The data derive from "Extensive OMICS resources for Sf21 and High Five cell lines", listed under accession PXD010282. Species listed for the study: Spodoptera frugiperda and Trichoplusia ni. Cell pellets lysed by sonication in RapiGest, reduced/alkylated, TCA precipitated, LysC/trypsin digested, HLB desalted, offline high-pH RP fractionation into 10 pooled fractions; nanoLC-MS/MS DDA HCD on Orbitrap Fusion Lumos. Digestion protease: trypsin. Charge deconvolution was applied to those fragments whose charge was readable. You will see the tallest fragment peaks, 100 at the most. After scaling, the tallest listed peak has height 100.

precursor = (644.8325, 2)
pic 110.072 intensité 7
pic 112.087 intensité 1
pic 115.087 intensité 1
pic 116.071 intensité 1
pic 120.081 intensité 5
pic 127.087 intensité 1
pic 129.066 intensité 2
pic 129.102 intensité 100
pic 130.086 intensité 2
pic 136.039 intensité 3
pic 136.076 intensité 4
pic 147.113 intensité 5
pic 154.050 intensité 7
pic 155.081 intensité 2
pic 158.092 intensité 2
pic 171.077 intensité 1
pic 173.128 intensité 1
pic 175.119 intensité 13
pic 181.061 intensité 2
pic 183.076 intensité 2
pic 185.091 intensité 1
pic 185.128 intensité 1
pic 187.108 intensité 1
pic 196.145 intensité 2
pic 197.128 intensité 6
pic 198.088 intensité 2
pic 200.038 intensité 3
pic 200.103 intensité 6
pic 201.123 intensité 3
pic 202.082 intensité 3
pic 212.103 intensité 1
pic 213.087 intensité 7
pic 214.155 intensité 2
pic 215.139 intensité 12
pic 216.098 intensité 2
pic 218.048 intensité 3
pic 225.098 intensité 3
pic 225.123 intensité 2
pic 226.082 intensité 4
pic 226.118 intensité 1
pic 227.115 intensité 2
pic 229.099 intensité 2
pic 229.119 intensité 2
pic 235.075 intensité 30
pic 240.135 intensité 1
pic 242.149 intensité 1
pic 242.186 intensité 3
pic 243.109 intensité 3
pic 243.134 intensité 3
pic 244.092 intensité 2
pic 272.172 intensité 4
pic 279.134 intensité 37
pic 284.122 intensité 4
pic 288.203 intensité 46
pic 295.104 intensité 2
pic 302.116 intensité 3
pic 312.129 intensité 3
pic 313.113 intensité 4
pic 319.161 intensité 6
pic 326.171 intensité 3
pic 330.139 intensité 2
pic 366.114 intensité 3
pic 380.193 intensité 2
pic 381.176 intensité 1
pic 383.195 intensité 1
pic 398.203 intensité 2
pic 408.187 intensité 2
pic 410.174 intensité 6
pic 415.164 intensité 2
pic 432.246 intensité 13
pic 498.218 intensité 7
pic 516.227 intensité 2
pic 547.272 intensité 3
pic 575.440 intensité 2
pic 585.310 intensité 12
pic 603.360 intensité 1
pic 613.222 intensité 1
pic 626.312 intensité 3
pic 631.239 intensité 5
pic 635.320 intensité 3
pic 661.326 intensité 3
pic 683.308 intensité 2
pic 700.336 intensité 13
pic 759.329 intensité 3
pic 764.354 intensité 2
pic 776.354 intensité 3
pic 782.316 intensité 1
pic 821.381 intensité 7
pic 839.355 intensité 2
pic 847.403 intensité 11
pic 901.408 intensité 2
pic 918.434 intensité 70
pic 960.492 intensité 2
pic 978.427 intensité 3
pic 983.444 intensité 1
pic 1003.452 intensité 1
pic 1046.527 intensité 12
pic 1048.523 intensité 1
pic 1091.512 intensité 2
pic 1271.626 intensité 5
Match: ELKPGEMTDLR (0.99)
Elemental formula: C54H93N15O19S | Theoretical neutral mass: 1287.6493 Da | Bonds covered: 7 of 10 | Precursor neutral mass: 1287.650 Da
Identified fragments: 175.119 y1, 288.203 y2, 635.320 y5, 764.354 y6, 821.381 y7, 918.434 y8, 1046.527 y9, 243.134 b2, 158.092 y1-17, 901.408 y8-17, 225.123 b2-18, 319.161 b6-17^2, 983.444 b9-18, 215.139 a2, 284.122 PGE internal, 415.164 PGEM internal, 631.239 PGEMTD internal, 112.087 Imm-R-17